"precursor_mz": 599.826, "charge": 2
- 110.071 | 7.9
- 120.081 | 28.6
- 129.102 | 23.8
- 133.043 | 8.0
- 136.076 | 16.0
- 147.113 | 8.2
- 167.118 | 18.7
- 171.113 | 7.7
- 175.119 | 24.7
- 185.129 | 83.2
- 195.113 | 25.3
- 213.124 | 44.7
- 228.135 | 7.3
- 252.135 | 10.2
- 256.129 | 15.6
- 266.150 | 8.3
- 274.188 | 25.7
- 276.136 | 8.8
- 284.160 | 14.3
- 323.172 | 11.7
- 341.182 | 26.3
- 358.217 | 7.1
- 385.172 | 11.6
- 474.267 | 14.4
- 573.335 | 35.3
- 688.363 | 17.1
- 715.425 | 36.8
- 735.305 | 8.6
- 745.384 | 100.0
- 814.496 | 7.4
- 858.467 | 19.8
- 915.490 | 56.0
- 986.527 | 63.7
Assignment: (ac)-GLAGLGDVAEVR - 99%
PTMs: acetylation on the N-terminus; Monoisotopic mass: 1197.6354 Da; Explained intensity: 73%; Observed mass: 1197.637 Da; Residues whose order the peaks leave open: G1-L2, A9-E10
Explained peaks:
171.113: int GL
175.119: y1
185.129: a2
195.113: b2-H2O
213.124: b2
228.135: int GLG
266.150: b3-H2O
274.188: y2
284.160: b3
323.172: b4-H2O
341.182: b4
474.267: y4
573.335: y5
688.363: y6
745.384: y7
858.467: y8
915.490: y9
986.527: y10

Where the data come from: Species of origin: Homo sapiens. Recorded for this sample: clinical group: histologically normal; time: adult; material: prostate; extract: SDS-PAGE gel protein fractionation; method: gel fractionation, LTQ Orbitrap Elite; fraction: 09. Proteolysis: trypsin. The method of fragmentation was HCD.